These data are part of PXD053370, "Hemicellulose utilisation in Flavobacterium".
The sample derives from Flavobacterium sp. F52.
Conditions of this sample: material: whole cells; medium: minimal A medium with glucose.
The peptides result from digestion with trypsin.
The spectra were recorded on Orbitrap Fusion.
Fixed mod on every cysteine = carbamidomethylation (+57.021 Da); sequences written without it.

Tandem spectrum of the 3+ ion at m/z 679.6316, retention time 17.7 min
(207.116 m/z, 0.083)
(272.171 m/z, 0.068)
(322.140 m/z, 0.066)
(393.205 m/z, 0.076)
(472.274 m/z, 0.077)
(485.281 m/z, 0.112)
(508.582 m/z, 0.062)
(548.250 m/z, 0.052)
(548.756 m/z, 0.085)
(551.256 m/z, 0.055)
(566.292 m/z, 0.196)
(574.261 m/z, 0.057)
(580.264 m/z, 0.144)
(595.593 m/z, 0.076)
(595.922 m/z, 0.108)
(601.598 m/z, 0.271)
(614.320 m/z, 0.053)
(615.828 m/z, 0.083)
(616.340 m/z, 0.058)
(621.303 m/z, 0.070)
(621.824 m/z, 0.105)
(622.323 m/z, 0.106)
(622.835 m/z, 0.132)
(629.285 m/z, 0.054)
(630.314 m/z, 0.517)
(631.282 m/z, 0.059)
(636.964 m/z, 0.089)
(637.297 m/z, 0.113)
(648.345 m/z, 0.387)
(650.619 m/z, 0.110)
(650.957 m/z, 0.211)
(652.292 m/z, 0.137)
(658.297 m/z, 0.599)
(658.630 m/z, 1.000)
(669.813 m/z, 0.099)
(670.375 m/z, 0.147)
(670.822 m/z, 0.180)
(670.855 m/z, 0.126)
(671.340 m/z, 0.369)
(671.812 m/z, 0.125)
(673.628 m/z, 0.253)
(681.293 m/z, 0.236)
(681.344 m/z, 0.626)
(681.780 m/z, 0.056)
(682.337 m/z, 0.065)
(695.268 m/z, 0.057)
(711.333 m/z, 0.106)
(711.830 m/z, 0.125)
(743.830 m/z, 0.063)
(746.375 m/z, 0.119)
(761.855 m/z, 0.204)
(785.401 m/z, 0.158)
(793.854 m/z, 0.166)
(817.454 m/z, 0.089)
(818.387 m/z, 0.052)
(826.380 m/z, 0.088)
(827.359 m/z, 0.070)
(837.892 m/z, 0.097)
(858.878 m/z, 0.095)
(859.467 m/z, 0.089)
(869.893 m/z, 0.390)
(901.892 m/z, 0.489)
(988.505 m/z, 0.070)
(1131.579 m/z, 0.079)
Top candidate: SFSETM[Oxidation]KDM[Oxidation]YHYVNPR
ID confidence: 99%
Molecular formula: C88H129N23O29S2; Matched intensity: 47%; Precursor neutral mass: 2035.873 Da; Order not fixed by the main ion series: T5-M6, M9-Y10, V13-N14, P15-R16
Identified fragments:
ion	m/z
precursor-CH4SO+++ isotope	658.63
precursor-CH4SO+++	658.30
y14++	901.89
y14-CH4SO++	869.89
y5+	648.35
y14+++	601.60
precursor-H2O+++	673.63
y15+++ isotope	650.96
y12-CH4SO++	761.86
y12++	793.85
y6+	785.40
y4+	485.28
y15+++	650.62
y10++	669.81
y6++	393.21
b7+	827.36
y2+	272.17
b3+	322.14
b11++	695.27
y8++	548.25